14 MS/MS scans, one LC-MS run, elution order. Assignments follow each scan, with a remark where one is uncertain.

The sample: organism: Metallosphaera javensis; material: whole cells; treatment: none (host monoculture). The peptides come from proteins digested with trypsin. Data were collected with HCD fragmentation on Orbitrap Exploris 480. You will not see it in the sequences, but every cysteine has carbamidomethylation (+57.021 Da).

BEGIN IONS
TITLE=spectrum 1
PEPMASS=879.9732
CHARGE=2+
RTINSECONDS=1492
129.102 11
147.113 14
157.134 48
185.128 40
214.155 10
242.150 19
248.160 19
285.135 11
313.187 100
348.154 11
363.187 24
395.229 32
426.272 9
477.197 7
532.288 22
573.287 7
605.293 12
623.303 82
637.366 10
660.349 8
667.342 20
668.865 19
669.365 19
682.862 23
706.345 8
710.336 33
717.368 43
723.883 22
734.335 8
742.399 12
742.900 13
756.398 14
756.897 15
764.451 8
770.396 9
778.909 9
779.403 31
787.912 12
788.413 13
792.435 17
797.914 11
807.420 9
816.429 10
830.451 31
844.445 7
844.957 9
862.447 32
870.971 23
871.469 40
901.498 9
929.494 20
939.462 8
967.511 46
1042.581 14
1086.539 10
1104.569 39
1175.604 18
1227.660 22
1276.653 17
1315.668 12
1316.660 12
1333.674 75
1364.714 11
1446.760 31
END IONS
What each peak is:
b3: 313.187
y12: 1333.674
a2: 157.134
y8: 967.511
y6: 717.368
b2: 185.128
p-H2O++ isotope: 871.469
y9: 1104.569
y3: 395.229
y13: 1446.760
y7: 830.451
y14-NH3++: 779.403
b13++: 682.862
p-H2O++: 870.971
b12: 1227.660
y13++: 723.883
y4: 532.288
b9: 929.494
y12++: 667.342
internal LQ: 242.150
y2: 248.160
y10: 1175.604
y11: 1276.653
b8: 792.435
b14++ isotope: 756.897
b14++: 756.398
y1: 147.113
b10: 1042.581
y14++ isotope: 788.413
y14++: 787.912
y12-NH3: 1316.660
y12-H2O: 1315.668
b13: 1364.714
y1-H2O: 129.102
b15-H2O++: 797.914
internal HF: 285.135
internal LQ-CO: 214.155
b7-H2O: 637.366
y14-H2O++: 778.909
a9: 901.498
b4: 426.272
y5: 660.349
Assignment: ALQIGTAHHLGQHFTK
Estimated confidence: almost certain, 99%
Formula: C79H123N25O21
Precursor mass error: -0.4 ppm
Share of listed intensity explained: 74%
Cleavages seen: 14 of 15
Precursor neutral mass: 1757.932 Da

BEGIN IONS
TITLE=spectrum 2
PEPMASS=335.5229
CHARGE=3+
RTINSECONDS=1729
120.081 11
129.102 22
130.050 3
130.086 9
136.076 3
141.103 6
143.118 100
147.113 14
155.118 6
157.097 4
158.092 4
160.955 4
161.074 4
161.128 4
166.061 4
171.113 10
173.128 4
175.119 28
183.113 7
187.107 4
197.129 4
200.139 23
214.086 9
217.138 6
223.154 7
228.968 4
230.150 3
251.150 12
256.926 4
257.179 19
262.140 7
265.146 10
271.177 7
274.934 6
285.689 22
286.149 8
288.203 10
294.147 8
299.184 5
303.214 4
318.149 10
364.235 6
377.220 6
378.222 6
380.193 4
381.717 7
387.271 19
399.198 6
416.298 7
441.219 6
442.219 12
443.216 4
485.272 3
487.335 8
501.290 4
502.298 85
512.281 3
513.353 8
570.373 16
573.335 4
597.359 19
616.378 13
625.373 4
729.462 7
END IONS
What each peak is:
y1: 175.119
y3-NH3++: 200.139
y5: 616.378
y4: 487.335
y6: 729.462
y3: 416.298
y1-NH3: 158.092
y2: 303.214
Assignment: SGMLEALKR
Estimated confidence: highly likely, 90%
Formula: C42H77N13O13S
Precursor mass error: -1.6 ppm
Share of listed intensity explained: 14%
Cleavages seen: 6 of 8
Precursor neutral mass: 1003.547 Da

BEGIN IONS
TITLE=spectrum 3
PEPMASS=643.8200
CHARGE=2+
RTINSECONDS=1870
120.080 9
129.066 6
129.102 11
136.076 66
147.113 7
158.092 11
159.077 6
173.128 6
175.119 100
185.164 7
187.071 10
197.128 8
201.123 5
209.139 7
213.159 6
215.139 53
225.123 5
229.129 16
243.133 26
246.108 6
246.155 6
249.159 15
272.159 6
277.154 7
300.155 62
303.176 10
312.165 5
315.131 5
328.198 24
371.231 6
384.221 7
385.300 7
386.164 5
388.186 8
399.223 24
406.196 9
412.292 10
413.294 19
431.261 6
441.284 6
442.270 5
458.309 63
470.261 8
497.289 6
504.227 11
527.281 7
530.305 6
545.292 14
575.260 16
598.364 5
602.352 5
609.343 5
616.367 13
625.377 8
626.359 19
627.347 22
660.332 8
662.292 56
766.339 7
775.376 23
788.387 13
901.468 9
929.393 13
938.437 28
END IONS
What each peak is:
y1: 175.119
y6: 788.387
y1-NH3: 158.092
y2: 303.176
y7: 901.468
y5: 660.332
b2: 129.066
b4: 315.131
b5: 386.164
Assignment: AGADAIQIEDQR
Estimated confidence: almost certain, 99%
Formula: C52H87N17O21
Precursor mass error: -0.6 ppm
Share of listed intensity explained: 17%
Cleavages seen: 7 of 11
Precursor neutral mass: 1285.625 Da

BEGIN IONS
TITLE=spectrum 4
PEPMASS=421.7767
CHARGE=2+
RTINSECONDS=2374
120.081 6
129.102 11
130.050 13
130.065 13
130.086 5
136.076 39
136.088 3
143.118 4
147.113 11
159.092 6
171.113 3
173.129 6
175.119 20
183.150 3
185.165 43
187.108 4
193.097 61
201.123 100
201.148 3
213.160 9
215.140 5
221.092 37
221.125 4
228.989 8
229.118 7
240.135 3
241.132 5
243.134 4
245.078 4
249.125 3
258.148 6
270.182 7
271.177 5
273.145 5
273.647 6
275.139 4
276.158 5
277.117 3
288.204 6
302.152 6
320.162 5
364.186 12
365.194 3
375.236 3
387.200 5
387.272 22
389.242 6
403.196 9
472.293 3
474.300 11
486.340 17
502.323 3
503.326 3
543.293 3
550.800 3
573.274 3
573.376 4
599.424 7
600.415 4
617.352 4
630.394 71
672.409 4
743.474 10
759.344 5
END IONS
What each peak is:
y6: 630.394
a2: 185.165
y1: 175.119
y4: 474.300
y7: 743.474
b2: 213.160
b3: 270.182
y2: 288.204
y2-NH3: 271.177
y5: 573.376
y3: 375.236
Assignment: VIGVVSLR
Estimated confidence: almost certain, 99%
Formula: C38H71N11O10
Precursor mass error: +0.4 ppm
Share of listed intensity explained: 26%
Cleavages seen: 7 of 7
Precursor neutral mass: 841.539 Da

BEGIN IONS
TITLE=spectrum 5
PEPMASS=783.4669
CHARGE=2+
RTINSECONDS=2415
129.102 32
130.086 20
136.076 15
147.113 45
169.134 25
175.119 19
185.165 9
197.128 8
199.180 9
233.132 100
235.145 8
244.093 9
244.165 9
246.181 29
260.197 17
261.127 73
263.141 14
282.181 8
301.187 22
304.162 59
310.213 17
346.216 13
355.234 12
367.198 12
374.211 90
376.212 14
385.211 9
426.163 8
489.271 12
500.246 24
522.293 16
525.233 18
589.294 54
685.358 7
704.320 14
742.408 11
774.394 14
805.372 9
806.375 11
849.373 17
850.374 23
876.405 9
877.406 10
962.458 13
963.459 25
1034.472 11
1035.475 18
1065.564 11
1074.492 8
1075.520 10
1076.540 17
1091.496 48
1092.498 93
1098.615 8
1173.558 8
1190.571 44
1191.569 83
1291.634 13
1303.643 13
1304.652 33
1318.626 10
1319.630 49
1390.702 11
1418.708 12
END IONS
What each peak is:
y1: 147.113
y1-H2O: 129.102
y1-NH3: 130.086
b3: 355.234
y7: 742.408
a2: 199.180
y10: 1098.615
Assignment: LIQIVEKPSNPLSK
Estimated confidence: highly likely, 90%
Formula: C71H124N18O21
Precursor mass error: +0.3 ppm
Share of listed intensity explained: 9%
Cleavages seen: 4 of 13
Precursor neutral mass: 1564.919 Da

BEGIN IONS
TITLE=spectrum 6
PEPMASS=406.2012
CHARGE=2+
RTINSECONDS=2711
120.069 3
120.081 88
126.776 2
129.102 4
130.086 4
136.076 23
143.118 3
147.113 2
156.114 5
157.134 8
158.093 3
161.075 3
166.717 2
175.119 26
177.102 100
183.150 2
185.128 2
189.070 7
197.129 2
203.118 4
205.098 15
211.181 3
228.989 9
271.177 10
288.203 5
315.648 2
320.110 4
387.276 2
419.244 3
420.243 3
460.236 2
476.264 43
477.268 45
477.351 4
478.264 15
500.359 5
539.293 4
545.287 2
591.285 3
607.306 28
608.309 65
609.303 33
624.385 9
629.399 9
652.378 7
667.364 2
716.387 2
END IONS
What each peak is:
a2: 177.102
imm(F): 120.081
y4: 476.264
y5: 607.306
y1: 175.119
b2: 205.098
y2-NH3: 271.177
internal MG: 189.070
y2: 288.203
internal MGM: 320.110
y1-NH3: 158.093
y3: 419.244
internal MG-CO: 161.075
Assignment: GFMGMLR
Estimated confidence: almost certain, 99%
Formula: C35H58N10O8S2
Precursor mass error: -0.3 ppm
Share of listed intensity explained: 53%
Cleavages seen: 5 of 6
Precursor neutral mass: 810.388 Da

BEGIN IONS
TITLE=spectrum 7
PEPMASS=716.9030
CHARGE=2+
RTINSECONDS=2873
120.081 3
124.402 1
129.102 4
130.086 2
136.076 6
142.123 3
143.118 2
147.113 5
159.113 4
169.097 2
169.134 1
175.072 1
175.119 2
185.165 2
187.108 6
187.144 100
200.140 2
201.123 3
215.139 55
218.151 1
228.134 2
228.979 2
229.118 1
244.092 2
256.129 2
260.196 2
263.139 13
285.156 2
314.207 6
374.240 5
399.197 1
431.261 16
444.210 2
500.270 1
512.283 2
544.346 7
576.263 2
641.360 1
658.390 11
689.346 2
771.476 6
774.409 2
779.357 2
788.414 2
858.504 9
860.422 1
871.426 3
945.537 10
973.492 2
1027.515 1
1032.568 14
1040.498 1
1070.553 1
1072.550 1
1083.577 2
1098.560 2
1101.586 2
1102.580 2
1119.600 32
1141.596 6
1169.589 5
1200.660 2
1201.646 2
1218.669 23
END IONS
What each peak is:
y11: 1119.600
y4: 431.261
y10: 1032.568
y6: 658.390
y9: 945.537
y8: 858.504
y5: 544.346
b3: 314.207
y7: 771.476
y3: 374.240
y1: 147.113
y1-H2O: 129.102
b2: 201.123
y11-NH3: 1102.580
y11-H2O: 1101.586
y2: 260.196
y1-NH3: 130.086
internal NIG: 285.156
y6-NH3: 641.360
internal NIGN: 399.197
Assignment: TVISSSSLNIGNIK
Estimated confidence: almost certain, 99%
Formula: C61H109N17O22
Precursor mass error: -1.3 ppm
Share of listed intensity explained: 33%
Cleavages seen: 12 of 13
Precursor neutral mass: 1431.791 Da

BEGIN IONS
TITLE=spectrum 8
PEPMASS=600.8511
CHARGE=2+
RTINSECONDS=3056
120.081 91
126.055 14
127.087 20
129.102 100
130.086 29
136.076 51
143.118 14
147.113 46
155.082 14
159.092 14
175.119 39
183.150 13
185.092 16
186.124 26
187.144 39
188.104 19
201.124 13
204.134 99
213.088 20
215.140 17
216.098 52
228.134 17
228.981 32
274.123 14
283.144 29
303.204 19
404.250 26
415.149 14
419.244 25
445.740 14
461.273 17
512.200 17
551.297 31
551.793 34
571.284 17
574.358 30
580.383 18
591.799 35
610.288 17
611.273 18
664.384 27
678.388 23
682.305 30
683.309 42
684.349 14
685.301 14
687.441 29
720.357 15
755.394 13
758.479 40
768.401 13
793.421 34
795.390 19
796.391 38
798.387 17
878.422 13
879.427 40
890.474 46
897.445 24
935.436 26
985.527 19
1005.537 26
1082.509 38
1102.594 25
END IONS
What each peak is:
y1-H2O: 129.102
b2: 216.098
y1: 147.113
y7: 758.479
y5: 574.358
y6: 687.441
y1-NH3: 130.086
a2: 188.104
y4: 461.273
Assignment: NTNLAILNLSK
Estimated confidence: highly likely, 90%
Formula: C52H93N15O17
Precursor mass error: +0.2 ppm
Share of listed intensity explained: 20%
Cleavages seen: 6 of 10
Precursor neutral mass: 1199.688 Da

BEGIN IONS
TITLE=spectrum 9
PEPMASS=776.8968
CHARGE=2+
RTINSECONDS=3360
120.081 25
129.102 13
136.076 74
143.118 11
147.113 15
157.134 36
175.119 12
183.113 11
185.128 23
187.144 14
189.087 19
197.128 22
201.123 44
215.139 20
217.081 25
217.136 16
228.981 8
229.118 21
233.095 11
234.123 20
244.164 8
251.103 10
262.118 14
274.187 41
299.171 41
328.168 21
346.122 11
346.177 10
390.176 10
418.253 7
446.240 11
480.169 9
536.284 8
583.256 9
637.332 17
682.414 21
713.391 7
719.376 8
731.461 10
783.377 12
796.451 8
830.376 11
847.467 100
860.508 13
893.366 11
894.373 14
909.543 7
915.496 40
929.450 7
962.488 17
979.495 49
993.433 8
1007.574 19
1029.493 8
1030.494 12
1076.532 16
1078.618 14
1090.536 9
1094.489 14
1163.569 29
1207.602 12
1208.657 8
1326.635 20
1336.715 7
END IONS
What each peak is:
y9: 979.495
b3: 299.171
y9-CH4SO: 915.496
a2: 157.134
imm(F): 120.081
b2: 185.128
y1: 147.113
y1-H2O: 129.102
y7: 783.377
b4: 446.240
y10-NH3: 1090.536
y5: 583.256
y7-CH4SO: 719.376
Assignment: AINFQPVSLTGM(ox)MK
Estimated confidence: about even, 55%
Next best: AINFQPVSLTGMM(ox)K - about even, 45%
The peaks do not settle the modification site.
Precursor neutral mass: 1551.779 Da

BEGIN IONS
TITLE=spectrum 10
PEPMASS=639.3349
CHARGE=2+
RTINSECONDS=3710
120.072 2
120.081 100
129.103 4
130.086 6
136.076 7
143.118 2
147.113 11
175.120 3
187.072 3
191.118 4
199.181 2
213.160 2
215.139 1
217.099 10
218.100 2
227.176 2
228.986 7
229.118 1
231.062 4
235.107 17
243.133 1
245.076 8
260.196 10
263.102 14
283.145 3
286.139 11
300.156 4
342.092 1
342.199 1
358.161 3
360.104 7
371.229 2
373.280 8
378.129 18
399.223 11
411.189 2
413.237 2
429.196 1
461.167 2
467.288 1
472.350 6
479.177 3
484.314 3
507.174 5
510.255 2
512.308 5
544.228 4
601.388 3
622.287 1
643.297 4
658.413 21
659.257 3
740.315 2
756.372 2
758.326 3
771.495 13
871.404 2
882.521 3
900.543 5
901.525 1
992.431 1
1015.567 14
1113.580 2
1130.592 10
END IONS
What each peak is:
imm(F): 120.081
y6: 658.413
b3: 378.129
a2: 235.107
b2: 263.102
y9: 1015.567
y7: 771.495
internal GEV: 286.139
internal LGEV: 399.223
y1: 147.113
y10: 1130.592
y2: 260.196
y3: 373.280
internal DE: 245.076
internal DDE: 360.104
y4: 472.350
y1-NH3: 130.086
y8: 900.543
b4: 507.174
y1-H2O: 129.103
internal ELG: 300.156
internal DD: 231.062
y5: 601.388
internal DEL: 358.161
internal GE: 187.072
a4: 479.177
y8-H2O: 882.521
internal LI-CO: 199.181
internal VL: 213.160
internal LI: 227.176
internal EL-CO: 215.139
internal EV: 229.118
internal EL: 243.133
internal DDE-H2O: 342.092
internal ELGE: 429.196
Assignment: FDDELGEVLIK
Estimated confidence: almost certain, 99%
Formula: C58H92N12O20
Precursor mass error: +0.1 ppm
Share of listed intensity explained: 80%
Cleavages seen: 10 of 10
Precursor neutral mass: 1276.655 Da

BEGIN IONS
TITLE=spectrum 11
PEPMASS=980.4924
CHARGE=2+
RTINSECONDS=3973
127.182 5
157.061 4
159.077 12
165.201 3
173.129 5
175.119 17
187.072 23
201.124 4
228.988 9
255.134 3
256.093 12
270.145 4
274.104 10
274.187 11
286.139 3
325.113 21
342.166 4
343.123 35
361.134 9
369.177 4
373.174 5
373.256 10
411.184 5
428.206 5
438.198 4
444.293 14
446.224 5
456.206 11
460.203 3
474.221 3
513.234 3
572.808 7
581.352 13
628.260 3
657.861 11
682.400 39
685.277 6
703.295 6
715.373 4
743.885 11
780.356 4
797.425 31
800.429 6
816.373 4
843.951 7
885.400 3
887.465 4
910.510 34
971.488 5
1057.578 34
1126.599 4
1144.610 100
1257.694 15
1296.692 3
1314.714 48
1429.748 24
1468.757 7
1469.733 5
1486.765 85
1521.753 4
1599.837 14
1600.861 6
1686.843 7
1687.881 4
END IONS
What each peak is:
y10: 1144.610
y14: 1486.765
y12: 1314.714
y6: 682.400
b4-H2O: 343.123
y9: 1057.578
y8: 910.510
y7: 797.425
y13: 1429.748
b2: 187.072
y1: 175.119
y11: 1257.694
y15: 1599.837
y4: 444.293
y5: 581.352
a2: 159.077
b3-H2O: 256.093
y2: 274.187
y14++: 743.885
b5-H2O: 456.206
y12++: 657.861
y3: 373.256
b3: 274.104
b4: 361.134
y14-H2O: 1468.757
y16++: 843.951
y10++: 572.808
y15++: 800.429
b8-H2O: 685.277
b8: 703.295
p-H2O++: 971.488
a5: 446.224
y14-NH3: 1469.733
internal SL-CO: 173.129
internal SLGD: 373.174
internal SL: 201.124
y10-H2O: 1126.599
b9: 816.373
y13++: 715.373
y17++: 887.465
b10-H2O: 885.400
internal LGD: 286.139
b5: 474.221
b7-H2O: 628.260
b6-H2O: 513.234
Assignment: DASSLGDGLSFLDTHAVVR
Estimated confidence: almost certain, 99%
Formula: C84H134N24O30
Precursor mass error: +0.2 ppm
Share of listed intensity explained: 88%
Cleavages seen: 17 of 18
Precursor neutral mass: 1958.970 Da

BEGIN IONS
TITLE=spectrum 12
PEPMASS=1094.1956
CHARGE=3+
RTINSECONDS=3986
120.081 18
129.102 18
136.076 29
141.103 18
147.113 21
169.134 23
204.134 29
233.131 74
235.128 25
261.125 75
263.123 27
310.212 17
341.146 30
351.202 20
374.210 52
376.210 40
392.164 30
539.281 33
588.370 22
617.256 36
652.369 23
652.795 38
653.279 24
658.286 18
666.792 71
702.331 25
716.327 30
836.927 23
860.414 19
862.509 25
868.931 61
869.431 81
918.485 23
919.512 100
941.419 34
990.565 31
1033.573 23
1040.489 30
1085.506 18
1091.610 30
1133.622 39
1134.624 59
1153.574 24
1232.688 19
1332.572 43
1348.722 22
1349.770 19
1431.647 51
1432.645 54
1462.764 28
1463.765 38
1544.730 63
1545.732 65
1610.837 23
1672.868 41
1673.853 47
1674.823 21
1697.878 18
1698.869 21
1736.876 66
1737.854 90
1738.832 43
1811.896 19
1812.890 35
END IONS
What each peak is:
y9: 919.512
y18++ isotope: 869.431
b2: 261.125
a2: 233.131
b12++: 666.792
y18: 1736.876
b14 isotope: 1545.732
b14: 1544.730
y18++: 868.931
b13 isotope: 1432.645
b13: 1431.647
b12: 1332.572
b11++: 617.256
y5: 539.281
y10: 990.565
b13++: 716.327
internal PAGD: 341.146
b3: 392.164
y11: 1091.610
imm(Y): 136.076
y2: 204.134
y8: 862.509
y23++: 1153.574
y18-CH4SO++: 836.927
y6: 652.369
y1: 147.113
y3: 351.202
b8: 860.414
imm(F): 120.081
b12-NH3++: 658.286
y1-H2O: 129.102
internal VIP: 310.212
Assignment: YPMPGDKADEEVVIPAGDTGM(ox)TAGPILSTFGK
Estimated confidence: almost certain, 99%
Formula: C144H226N34O49S2
Precursor mass error: -0.9 ppm
Share of listed intensity explained: 57%
Cleavages seen: 17 of 31
Precursor neutral mass: 3279.565 Da

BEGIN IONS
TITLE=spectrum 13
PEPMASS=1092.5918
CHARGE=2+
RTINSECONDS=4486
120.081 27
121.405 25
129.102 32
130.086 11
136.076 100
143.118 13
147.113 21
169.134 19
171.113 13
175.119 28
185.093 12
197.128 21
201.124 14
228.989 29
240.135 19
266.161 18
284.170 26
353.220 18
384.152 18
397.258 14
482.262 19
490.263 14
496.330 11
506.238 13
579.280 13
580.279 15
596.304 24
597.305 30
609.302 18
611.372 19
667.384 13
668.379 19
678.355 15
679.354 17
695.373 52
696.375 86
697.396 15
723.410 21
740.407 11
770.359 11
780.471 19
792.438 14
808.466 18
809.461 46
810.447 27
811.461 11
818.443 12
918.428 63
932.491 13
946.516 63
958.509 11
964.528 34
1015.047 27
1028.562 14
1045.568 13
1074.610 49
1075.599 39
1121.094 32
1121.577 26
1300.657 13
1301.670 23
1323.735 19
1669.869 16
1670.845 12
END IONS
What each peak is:
y1-H2O: 129.102
y1: 147.113
b2: 197.128
a2: 169.134
y5: 490.263
y8: 818.443
b7: 770.359
y1-NH3: 130.086
Assignment: VPVTDEELKEILSQIAGQSK
Estimated confidence: highly likely, 90%
Formula: C95H162N24O34
Precursor mass error: +0.2 ppm
Share of listed intensity explained: 9%
Cleavages seen: 5 of 19
Precursor neutral mass: 2183.169 Da

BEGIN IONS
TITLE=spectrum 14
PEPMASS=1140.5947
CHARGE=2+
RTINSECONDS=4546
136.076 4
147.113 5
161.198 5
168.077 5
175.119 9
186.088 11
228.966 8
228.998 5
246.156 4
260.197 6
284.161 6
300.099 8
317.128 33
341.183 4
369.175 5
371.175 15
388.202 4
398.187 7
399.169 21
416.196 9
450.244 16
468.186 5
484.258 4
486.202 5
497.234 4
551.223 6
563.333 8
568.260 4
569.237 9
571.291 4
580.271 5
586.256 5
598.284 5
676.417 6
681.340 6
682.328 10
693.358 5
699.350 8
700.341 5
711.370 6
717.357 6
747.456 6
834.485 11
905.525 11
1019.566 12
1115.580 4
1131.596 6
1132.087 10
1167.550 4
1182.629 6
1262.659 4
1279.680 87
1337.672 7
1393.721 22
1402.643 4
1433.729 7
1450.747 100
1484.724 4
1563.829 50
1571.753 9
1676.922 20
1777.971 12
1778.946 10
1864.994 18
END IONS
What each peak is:
y14: 1450.747
y12: 1279.680
y15: 1563.829
b3: 317.128
y13: 1393.721
b4-NH3: 399.169
y16: 1676.922
y18: 1864.994
y4: 450.244
y17: 1777.971
y10: 1019.566
b2: 186.088
y9: 905.525
y8: 834.485
p-NH3++: 1132.087
b4: 416.196
y1: 175.119
y5: 563.333
b7-H2O: 699.350
b3-NH3: 300.099
y14-NH3: 1433.729
b4-H2O: 398.187
p-H2O++: 1131.596
b7: 717.357
y7: 747.456
y6: 676.417
y11: 1182.629
b2-H2O: 168.077
b5-NH3: 486.202
b7-NH3: 700.341
y12-NH3: 1262.659
a4: 388.202
y2: 246.156
imm(Y): 136.076
Assignment: QGMVSTLIGNPYNASALLGFAR
Estimated confidence: almost certain, 99%
Formula: C101H162N28O30S
Precursor mass error: +0.7 ppm
Share of listed intensity explained: 75%
Cleavages seen: 19 of 21
Precursor neutral mass: 2279.175 Da